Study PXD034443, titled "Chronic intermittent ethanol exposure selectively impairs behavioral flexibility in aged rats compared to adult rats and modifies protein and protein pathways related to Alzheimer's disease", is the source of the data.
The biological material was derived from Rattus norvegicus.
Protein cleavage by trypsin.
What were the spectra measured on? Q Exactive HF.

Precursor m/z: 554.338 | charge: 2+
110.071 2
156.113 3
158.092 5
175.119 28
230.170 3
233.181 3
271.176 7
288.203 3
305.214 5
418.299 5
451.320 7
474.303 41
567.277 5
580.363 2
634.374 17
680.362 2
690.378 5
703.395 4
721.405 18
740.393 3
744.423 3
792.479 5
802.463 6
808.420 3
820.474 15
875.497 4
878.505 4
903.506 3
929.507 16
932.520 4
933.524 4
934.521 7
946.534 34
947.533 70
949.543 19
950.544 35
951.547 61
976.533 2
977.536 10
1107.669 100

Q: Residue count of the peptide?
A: Residue count: 7.

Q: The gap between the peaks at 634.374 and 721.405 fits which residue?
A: The residue matching the gap of 87.031 is serine (S), residue mass 87.032.

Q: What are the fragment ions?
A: y1 +R 175.119, y2 +L 288.203, y4 +SV 474.303, y6 +TD 690.378, b1 +(+304.21)-L 418.299, b3 +TD 634.374, b4 +S 721.405, b5 +V 820.474, y1-17 158.092, y2-17 271.176, b4-18 703.395, b5-18 802.463, a5 792.479, prec 1107.669, cleaved tag 305.214

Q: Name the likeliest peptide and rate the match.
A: (+304.21)-LTDSVLR (very strong, 99%)

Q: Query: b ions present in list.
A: b1, b3, b4 and b5.

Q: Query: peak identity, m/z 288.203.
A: It is y2 at m/z 288.203: the last 2 residues (LR), charge 1+.

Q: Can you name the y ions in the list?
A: y1, y2, y4 and y6.

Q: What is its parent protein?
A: WD repeat-containing protein 82 (Wdr82, M0R565), residues 3 to 9.